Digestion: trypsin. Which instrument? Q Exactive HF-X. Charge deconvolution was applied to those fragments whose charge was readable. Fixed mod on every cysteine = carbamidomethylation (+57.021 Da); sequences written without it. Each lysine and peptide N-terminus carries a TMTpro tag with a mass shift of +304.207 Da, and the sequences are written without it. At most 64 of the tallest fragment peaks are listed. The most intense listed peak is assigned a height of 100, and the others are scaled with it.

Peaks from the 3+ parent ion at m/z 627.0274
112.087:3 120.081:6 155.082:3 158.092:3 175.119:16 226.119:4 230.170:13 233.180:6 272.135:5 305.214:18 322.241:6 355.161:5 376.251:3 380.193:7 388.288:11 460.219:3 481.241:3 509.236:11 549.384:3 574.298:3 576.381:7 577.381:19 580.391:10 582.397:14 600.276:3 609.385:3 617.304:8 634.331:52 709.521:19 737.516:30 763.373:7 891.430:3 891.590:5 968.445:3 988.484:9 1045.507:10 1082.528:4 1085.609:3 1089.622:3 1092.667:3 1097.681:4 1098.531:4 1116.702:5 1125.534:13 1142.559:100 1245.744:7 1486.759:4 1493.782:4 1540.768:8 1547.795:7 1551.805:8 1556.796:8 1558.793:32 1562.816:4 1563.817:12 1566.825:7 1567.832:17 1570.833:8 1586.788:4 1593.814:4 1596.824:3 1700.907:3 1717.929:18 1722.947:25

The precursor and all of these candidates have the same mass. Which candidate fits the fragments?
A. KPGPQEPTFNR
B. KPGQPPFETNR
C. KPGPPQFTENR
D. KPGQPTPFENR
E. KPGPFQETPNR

Answer: A, KPGPQEPTFNR. b and y ions with a match: 11 for A, 8 for B, 7 for C, 9 for D and 7 for E.

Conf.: 99%
Peak identities: 112.087 immonium R-NH3 | 120.081 immonium F | 155.082 PG internal | 158.092 y1-NH3 | 175.119 y1 | 226.119 PQ internal | 272.135 y2-NH3 | 305.214 cleaved tag | 355.161 PQE internal | 380.193 PGPQ internal | 460.219 PTFN internal | 509.236 PGPQE internal | 617.304 y5-NH3 | 634.331 y5 | 709.521 a1 | 737.516 b1 | 763.373 y6 | 891.430 y7 | 891.590 b3 | 988.484 y8 | 1045.507 y9 | 1116.702 b5 | 1125.534 y10-NH3 | 1142.559 y10 | 1245.744 b6